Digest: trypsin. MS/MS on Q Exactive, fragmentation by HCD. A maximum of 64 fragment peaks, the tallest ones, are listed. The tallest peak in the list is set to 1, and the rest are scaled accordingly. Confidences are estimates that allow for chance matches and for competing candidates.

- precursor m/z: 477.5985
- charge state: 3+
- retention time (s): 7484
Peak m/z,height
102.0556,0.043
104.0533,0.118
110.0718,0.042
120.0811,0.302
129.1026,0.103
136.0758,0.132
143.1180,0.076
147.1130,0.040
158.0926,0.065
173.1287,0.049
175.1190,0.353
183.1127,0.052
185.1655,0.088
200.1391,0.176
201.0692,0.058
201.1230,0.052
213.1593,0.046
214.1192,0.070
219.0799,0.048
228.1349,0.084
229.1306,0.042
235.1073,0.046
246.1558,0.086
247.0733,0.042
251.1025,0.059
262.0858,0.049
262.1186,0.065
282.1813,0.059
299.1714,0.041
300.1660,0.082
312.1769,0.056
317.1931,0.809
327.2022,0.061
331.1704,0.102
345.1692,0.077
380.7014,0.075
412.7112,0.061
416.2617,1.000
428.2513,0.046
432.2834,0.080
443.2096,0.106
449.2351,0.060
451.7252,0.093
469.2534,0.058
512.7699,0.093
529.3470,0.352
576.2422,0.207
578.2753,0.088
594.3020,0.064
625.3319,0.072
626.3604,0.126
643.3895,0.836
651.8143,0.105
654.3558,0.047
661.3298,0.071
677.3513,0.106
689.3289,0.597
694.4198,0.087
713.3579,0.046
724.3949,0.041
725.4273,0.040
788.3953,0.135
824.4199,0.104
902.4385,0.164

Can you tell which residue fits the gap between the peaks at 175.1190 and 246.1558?
The gap is 71.0368, which matches alanine (A), residue mass 71.0371.

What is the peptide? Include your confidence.
M(ox)NKADLVNLVAAR, confident, 99%

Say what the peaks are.
  175.1190 y1+
  246.1558 y2+
  317.1931 y3+
  416.2617 y4+
  529.3470 y5+
  643.3895 y6+
  262.0858 b2+
  576.2422 b5+
  689.3289 b6+
  345.1692 b6++
  788.3953 b7+
  902.4385 b8+
  451.7252 b8++
  158.0926 y1-NH3+
  229.1306 y2-NH3+
  300.1660 y3-NH3+
  626.3604 y6-NH3+
  725.4273 y7-NH3+
  443.2096 b4-H2O+
  625.3319 b6-CH4SO+
  724.3949 b7-CH4SO+
  661.3298 a6+
  185.1655 LV-CO internal
  200.1391 KA internal
  213.1593 LV internal
  214.1192 VN internal
  228.1349 NL internal
  327.2022 LVN internal
  428.2513 KADL internal
  104.0533 immonium M

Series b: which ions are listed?
b2, b5, b6, b7 and b8.